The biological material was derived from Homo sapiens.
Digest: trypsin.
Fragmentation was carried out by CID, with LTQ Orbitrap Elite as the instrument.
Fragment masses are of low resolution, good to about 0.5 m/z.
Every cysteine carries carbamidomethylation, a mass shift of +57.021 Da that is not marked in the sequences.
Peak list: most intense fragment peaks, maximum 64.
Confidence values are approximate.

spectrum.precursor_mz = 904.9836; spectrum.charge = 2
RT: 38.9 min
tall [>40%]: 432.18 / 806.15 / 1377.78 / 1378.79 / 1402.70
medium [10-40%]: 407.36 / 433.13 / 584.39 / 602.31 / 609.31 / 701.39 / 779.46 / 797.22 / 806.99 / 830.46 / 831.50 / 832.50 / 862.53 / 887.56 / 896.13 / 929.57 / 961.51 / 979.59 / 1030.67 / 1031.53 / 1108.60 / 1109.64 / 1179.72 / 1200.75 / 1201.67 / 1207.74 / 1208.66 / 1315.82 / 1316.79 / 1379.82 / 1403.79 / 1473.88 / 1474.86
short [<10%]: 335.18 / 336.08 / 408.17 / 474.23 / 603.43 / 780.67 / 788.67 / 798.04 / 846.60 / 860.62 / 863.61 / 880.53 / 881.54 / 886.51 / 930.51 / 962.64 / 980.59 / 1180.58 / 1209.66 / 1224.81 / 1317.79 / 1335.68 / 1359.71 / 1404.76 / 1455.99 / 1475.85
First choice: VVHASDK(ac)TVEVK(ac)PGMK
Estimated confidence: 90%
Backbone bonds with an ion: 12 of 15
Observed mass: 1807.953 Da
Residues the ladder does not order: G14-K16
Explained peaks:
- y3, 335.18
- b3, 336.08
- b4, 407.36
- y4, 432.18
- y4 13C, 433.13
- y5-H2O, 584.39
- y5, 602.31
- y5 13C, 603.43
- b6, 609.31
- y6, 701.39
- b7, 779.46
- y14++, 806.15
- y7, 830.46
- y7 13C, 831.50
- y15-H2O++, 846.60
- b8-H2O, 862.53
- b8, 880.53
- b8 13C, 881.54
- prec-H2O++, 896.13
- y8, 929.57
- y8 13C, 930.51
- b9-H2O, 961.51
- b9-H2O 13C, 962.64
- b9, 979.59
- b9 13C, 980.59
- y9, 1030.67
- y9 13C, 1031.53
- b10, 1108.60
- b10 13C, 1109.64
- a11, 1179.72
- y10, 1200.75
- y10 13C, 1201.67
- b11, 1207.74
- b11 13C, 1208.66
- y11, 1315.82
- y11 13C, 1316.79
- b12-H2O, 1359.71
- b12, 1377.78
- b12 13C, 1378.79
- y12, 1402.70
- y12 13C, 1403.79
- y13-H2O, 1455.99
- y13, 1473.88